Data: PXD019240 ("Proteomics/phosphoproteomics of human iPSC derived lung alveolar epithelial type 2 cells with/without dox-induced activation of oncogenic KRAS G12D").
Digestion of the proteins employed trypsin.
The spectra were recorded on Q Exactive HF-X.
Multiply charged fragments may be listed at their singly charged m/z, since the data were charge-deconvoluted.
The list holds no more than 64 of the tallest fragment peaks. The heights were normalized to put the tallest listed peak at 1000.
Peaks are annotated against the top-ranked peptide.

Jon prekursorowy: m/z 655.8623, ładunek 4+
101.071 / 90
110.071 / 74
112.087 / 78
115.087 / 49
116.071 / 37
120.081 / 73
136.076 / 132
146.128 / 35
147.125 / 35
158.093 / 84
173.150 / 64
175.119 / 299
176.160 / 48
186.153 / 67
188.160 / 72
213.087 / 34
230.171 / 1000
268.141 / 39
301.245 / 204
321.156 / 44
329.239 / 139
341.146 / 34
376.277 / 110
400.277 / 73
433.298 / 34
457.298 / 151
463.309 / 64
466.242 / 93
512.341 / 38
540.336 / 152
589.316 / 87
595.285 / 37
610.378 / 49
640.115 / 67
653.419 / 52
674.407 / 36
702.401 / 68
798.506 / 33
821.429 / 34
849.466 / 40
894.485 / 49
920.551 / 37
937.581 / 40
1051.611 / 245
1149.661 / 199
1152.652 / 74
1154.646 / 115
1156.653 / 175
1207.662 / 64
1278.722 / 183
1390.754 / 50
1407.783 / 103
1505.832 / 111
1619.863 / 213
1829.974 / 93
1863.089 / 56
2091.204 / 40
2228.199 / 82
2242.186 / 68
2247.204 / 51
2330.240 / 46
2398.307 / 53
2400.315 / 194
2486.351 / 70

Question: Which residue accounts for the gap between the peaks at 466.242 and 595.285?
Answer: The spacing comes out at 129.043. That corresponds to glutamate (E), residue mass 129.043.

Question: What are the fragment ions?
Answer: 101.071 Imm-Q | 112.087 Imm-R-NH3 | 136.076 Imm-Y | 158.093 y1-NH3 | 175.119 y1 | 230.171 intact tag | 301.245 a1 | 321.156 y2-NH3 | 329.239 b1 | 341.146 internal PDQ | 400.277 b2 | 457.298 b3 | 466.242 y3 | 540.336 b4-CH4SO | 595.285 y4 | 653.419 b5-CH4SO | 937.581 b7-CH4SO | 1051.611 y6 | 1149.661 b9-CH4SO | 1390.754 y9-NH3 | 1407.783 y9 | 1505.832 b12-CH4SO | 1619.863 y11 | 1863.089 b13-CH4SO | 2091.204 b15-CH4SO | 2228.199 y17-CH4SO

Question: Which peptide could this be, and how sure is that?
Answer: (+229.16)-VAGM(+15.99)LQRPDQLDK(+229.16)VEQYR
Match confidence: 99%